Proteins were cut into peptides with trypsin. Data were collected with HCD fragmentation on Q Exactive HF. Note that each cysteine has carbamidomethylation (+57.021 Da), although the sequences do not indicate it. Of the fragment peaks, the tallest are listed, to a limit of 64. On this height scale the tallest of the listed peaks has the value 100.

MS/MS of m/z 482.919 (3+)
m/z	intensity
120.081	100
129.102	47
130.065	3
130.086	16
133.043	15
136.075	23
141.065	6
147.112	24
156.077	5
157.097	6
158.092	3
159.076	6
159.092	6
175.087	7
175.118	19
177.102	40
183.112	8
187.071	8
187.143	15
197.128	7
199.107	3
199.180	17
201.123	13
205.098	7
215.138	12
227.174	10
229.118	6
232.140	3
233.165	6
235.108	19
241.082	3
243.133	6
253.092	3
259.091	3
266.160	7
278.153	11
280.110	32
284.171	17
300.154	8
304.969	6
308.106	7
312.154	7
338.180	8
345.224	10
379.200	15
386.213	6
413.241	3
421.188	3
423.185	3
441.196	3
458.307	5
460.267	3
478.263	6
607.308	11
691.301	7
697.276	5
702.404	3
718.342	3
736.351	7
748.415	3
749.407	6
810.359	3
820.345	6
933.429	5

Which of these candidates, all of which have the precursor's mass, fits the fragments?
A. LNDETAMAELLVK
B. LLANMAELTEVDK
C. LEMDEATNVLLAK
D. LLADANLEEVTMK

(D)
b and y ions matched: 1 for A, 2 for B, 2 for C and 8 for D.

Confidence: high
Fragment assignments:
- y1, 147.112
- y2, 278.153
- y3, 379.200
- y4, 478.263
- y5, 607.308
- y6, 736.351
- b2, 227.174
- b4, 413.241
- y1-18, 129.102
- y1-17, 130.086
- y6-18, 718.342
- a2, 199.180